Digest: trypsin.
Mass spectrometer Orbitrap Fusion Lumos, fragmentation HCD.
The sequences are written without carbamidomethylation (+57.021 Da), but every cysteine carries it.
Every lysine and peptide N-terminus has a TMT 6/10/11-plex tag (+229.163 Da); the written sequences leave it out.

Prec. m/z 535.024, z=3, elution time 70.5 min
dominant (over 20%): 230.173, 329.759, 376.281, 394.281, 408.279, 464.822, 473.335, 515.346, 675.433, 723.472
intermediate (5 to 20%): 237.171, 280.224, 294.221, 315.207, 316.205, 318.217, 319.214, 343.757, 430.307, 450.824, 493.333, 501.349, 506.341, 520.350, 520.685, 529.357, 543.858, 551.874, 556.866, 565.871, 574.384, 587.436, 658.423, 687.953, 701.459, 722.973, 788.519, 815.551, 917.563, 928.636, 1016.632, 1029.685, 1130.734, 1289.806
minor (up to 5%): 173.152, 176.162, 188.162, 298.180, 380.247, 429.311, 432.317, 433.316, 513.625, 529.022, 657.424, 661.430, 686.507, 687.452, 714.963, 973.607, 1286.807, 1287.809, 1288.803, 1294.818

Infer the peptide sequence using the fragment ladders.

The precursor sits at m/z 535.024 with charge 3+, so the neutral mass is 1602.050 Da.

In the y series, reading runs from the C-terminus and begins at water plus a proton (19.018):
y1 376.281: +357.263 = K(+229.16)
y2 473.335: +97.054 = P
y3 574.384: +101.049 = T
y4 675.433: +101.049 = T
y5 788.519: +113.086 = L/I
y6 917.563: +129.044 = E
y7 1016.632: +99.069 = V
From the end of the y ladder to the whole peptide (MH+): 586.43 = K(+229.16) with the terminal +229.16

The b ions, taken from the N-terminus, build up from a proton (1.007):
b1 587.436: +586.429 = K(+229.16) with the terminal +229.16
b2 686.507: +99.071 = V
b3 815.551: +129.044 = E
b4 928.636: +113.085 = L/I
b5 1029.685: +101.049 = T
b6 1130.734: +101.049 = T
From the last b ion up to MH+ less water: 454.31 = tentatively K(+229.16) + P, order unknown

Result: KVEITTPK, 1602.032 Da (calculated). Note that the steps do not separate L from I.

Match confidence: almost certain, 99%
Explained peaks:
230.173,cleaved tag
237.171,y2^2
294.221,b1^2
343.757,b2^2
376.281,y1
408.279,b3^2
464.822,b4^2
473.335,y2
506.341,b5-18^2
515.346,b5^2
529.022,p-18^3
529.357,p-18^3 iso1
556.866,b6-18^2
565.871,b6^2
574.384,y3
587.436,b1
657.424,y4-18
675.433,y4
686.507,b2
788.519,y5
815.551,b3
917.563,y6
928.636,b4
1016.632,y7
1029.685,b5
1130.734,b6